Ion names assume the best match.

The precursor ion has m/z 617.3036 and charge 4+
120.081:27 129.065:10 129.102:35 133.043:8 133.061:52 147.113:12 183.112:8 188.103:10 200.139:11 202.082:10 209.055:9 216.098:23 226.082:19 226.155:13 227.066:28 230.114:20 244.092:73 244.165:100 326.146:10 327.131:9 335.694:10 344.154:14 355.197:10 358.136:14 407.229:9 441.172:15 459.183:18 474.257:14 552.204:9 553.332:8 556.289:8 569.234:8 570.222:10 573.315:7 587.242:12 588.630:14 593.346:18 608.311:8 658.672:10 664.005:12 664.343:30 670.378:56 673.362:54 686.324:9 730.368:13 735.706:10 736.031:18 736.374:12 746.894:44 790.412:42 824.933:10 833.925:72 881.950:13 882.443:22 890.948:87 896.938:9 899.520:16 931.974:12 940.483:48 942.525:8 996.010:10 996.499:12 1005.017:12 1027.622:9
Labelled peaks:
- 147.113: y(1)
- 244.165: y(2)
- 474.257: y(4)
- 670.378: y(6)
- 335.694: y(6)++
- 899.520: y(8)
- 1027.622: y(9)
- 593.346: y(11)++
- 673.362: y(12)++
- 746.894: y(13)++
- 790.412: y(14)++
- 833.925: y(15)++
- 556.289: y(15)+++
- 890.948: y(16)++
- 940.483: y(17)++
- 244.092: b(2)
- 358.136: b(3)
- 459.183: b(4)
- 587.242: b(5)
- 129.102: y(1)-H2O
- 226.155: y(2)-H2O
- 355.197: y(3)-H2O
- 881.950: y(16)-H2O++
- 882.443: y(16)-NH3++
- 931.974: y(17)-NH3++
- 226.082: b(2)-H2O
- 227.066: b(2)-NH3
- 441.172: b(4)-H2O
- 569.234: b(5)-H2O
- 570.222: b(5)-NH3
- 216.098: a(2)
- 200.139: internal AK
- 202.082: internal NS
- 230.114: internal TQ
- 326.146: internal QNT-H2O
- 344.154: internal QNT
- 120.081: imm. F
- 133.043: imm. C(cam)
Suggested sequence: DQNTQVNSSFC(cam)SAKTKPVTEPK
ID confidence: very high, 99%
Calculated mass: 2465.1857 Da | Mass error: -0.1 ppm | Explained intensity: 76% | Cleavages seen: 16 of 21 | Precursor neutral mass: 2465.185 Da | Residues the ladder does not order: D1-Q2, S12-A13, T15-K16, P17-V18, T19-E20

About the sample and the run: Sample details: run type: standard. How were the ions fragmented? By HCD. Origin: chemical peptide synthesis.